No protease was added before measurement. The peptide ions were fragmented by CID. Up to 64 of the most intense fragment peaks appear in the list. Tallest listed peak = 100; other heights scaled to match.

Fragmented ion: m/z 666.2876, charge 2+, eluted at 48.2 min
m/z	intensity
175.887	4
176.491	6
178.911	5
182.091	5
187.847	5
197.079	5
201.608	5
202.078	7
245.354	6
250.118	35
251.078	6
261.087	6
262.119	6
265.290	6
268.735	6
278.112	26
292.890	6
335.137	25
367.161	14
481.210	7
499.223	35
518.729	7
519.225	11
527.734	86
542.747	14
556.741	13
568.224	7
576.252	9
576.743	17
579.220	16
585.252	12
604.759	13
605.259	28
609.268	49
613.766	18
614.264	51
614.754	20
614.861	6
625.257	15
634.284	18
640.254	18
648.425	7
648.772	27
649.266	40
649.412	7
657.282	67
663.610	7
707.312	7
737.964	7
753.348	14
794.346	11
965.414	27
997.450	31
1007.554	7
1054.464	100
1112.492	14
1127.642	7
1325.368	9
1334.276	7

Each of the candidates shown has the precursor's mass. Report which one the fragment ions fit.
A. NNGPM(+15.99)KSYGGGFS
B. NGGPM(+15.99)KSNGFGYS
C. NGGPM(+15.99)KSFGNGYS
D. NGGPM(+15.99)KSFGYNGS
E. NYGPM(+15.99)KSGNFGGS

Answer: E
Count the b and y ions that match: 4 for A, 2 for B, 2 for C, 3 for D and 19 for E.

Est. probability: 0.98
Matched peaks: 202.078 = y3-H2O | 250.118 = a2 | 261.087 = b2-NH3 | 262.119 = int(NF) | 278.112 = b2 | 335.137 = b3 | 367.161 = y4 | 481.210 = y5 | 499.223 = y10^2 | 518.729 = y11-H2O^2 | 519.225 = y11-NH3^2 | 527.734 = y11^2 | 556.741 = b10^2 | 576.252 = b11-H2O^2 | 576.743 = b11-NH3^2 | 579.220 = b5 | 585.252 = b11^2 | 604.759 = b12-H2O^2 | 605.259 = b12-NH3^2 | 609.268 = y12^2 | 613.766 = b12^2 | 625.257 = y7 | 634.284 = p-CH4SO^2 | 657.282 = p-H2O^2 | 707.312 = b6 | 753.348 = y8 | 794.346 = b7 | 965.414 = b9 | 997.450 = y10 | 1054.464 = y11 | 1112.492 = b10